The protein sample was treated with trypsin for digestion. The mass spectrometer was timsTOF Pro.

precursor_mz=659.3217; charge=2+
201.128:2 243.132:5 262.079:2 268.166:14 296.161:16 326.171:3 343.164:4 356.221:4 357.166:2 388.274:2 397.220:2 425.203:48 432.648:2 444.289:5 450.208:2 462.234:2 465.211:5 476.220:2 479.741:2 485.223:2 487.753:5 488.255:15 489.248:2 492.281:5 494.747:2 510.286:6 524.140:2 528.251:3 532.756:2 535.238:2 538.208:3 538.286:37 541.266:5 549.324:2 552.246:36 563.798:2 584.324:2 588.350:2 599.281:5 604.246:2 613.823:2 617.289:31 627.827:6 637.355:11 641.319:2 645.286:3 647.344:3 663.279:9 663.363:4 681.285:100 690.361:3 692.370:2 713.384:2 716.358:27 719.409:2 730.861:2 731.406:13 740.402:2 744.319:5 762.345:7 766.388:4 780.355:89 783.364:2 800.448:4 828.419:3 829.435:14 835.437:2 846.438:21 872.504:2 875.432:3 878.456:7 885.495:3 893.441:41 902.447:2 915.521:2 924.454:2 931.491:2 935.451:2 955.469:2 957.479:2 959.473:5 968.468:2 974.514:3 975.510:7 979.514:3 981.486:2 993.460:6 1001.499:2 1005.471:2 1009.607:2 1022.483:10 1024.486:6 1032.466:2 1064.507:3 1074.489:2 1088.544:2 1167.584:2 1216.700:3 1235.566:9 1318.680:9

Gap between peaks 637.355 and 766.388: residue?
A difference of 129.033 is observed; it matches glutamate (E), residue mass 129.043.

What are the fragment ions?
internal IE 243.132, a3 268.166, b3 296.161, b4 425.203, y5 465.211, b5 538.286, y6 552.246, y7-64 617.289, b6 637.355, y7-18 663.279, y7 681.285, y8-64 716.358, y8-18 762.345, b7 766.388, y8 780.355, y9-64 829.435, y9-18 875.432, y9 893.441, y10 1022.483

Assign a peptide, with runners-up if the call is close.
(-17.03)-QAIELVESGGM(+15.99)GK - 99%

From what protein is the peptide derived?
Sodium/hydrogen exchanger 1 (Slc9a1, Q61165), residues 588 to 600.

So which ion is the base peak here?
You are looking at y7 at m/z 681.285, which corresponds to the last 7 residues (ESGGMGK), charge 1+.